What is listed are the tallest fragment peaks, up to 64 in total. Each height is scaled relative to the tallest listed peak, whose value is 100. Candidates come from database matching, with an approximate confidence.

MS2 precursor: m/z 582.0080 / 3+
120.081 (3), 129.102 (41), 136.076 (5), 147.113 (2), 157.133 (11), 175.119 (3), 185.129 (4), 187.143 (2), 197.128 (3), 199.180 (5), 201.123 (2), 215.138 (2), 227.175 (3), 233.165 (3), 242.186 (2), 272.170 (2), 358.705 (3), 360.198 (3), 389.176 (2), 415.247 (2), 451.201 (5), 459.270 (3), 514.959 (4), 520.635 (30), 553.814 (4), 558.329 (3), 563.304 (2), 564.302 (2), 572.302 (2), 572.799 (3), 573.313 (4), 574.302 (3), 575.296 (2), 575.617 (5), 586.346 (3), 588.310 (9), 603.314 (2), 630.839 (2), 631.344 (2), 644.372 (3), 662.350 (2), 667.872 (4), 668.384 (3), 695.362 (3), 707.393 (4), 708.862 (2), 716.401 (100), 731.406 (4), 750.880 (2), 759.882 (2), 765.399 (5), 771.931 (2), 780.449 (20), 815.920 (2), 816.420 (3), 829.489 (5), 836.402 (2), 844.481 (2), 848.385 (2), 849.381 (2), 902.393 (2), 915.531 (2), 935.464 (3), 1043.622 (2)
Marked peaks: 136.076 -> imm(Y) | 157.133 -> a2 | 175.119 -> y1 | 185.129 -> b2 | 187.143 -> TL-CO internal | 197.128 -> b4-NH3^2+ | 199.180 -> LI-CO internal | 215.138 -> TL internal | 227.175 -> LI internal | 242.186 -> IK internal | 358.705 -> y6^2+ | 360.198 -> y3 | 415.247 -> y7^2+ | 459.270 -> y4 | 520.635 -> y13^3+ | 558.329 -> y14^3+ | 586.346 -> y10^2+ | 588.310 -> y5 | 603.314 -> PYQTL internal | 667.872 -> y11^2+ | 707.393 -> y12-H2O^2+ | 716.401 -> y6 | 771.931 -> y13-NH3^2+ | 780.449 -> y13^2+ | 829.489 -> y7 | 915.531 -> b8 | 1043.622 -> y9
Call: AIKPYQTLIKEVGQR, confident, 99%
PTMs: none | Theoretical neutral mass: 1743.0043 Da | Precursor mass error: -1.2 ppm | Order taken from the database: K3-P4, T7-L8, G13-Q14

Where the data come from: The method of fragmentation was HCD. The peptides are synthetic standards.